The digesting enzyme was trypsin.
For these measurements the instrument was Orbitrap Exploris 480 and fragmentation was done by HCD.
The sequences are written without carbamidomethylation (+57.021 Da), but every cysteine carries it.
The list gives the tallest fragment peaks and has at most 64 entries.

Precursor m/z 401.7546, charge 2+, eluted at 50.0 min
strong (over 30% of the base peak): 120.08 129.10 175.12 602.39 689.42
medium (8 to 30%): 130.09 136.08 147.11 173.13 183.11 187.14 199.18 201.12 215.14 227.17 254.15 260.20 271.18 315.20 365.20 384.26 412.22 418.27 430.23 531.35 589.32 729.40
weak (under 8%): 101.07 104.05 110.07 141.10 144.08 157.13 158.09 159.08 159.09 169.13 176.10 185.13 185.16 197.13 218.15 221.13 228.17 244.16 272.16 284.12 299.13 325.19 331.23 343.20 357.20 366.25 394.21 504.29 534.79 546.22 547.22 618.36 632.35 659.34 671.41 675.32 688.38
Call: ISAISAIK [confident, 99%]
Molecular formula: C36H67N9O11
Cleavages seen: 7 of 7
Order not shown by the fragments: none
Identified fragments: 689.42 = y7, 129.10 = y1-H2O, 602.39 = y6, 173.13 = a2, 147.11 = y1, 201.12 = b2, 260.20 = y2, 418.27 = y4, 531.35 = y5, 130.09 = y1-NH3, 183.11 = b2-H2O, 254.15 = b3-H2O, 343.20 = internal-AISA, 272.16 = b3, 331.23 = y3, 671.41 = y7-H2O, 244.16 = a3